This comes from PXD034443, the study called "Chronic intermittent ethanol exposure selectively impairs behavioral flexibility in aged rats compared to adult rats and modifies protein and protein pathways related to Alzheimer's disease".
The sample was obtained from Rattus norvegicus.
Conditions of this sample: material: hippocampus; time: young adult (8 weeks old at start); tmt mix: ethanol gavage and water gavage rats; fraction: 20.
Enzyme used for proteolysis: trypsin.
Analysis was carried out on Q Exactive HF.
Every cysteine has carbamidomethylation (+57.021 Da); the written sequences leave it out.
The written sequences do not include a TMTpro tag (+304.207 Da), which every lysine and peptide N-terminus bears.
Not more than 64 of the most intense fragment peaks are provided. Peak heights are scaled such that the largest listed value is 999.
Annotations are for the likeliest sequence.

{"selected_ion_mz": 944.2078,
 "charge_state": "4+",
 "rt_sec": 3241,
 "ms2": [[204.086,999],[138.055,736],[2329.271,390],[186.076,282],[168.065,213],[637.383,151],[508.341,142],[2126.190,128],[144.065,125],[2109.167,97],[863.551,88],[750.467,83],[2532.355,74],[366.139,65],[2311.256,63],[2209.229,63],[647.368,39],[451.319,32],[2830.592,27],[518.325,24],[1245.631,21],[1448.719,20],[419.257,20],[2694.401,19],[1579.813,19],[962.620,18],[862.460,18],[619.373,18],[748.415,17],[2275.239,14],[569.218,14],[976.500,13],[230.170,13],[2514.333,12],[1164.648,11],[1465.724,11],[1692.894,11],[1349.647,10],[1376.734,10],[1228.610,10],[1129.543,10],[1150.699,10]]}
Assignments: 451.319 y1, 508.341 y2, 637.383 y3, 750.467 y4, 863.551 y5, 962.620 y6, 1150.699 y8, 419.257 b1, 518.325 b2, 647.368 b3, 748.415 b4, 862.460 b5, 976.500 b6, 1376.734 b10, 1245.631 b9-H2O, 619.373 a3, 138.055 HexNAc fragment, 144.065 HexNAc fragment, 168.065 HexNAc-2H2O, 186.076 HexNAc-H2O, 204.086 HexNAc, 366.139 HexHexNAc, 2126.190 Y0, 2329.271 Y1, 2532.355 Y2, 2694.401 Y3
Leading candidate: NVETNNSTVLIEGK with an N-glycan of about 1648 Da, composition not settled (probable, 90%)
Neutral mass: 3772.802 Da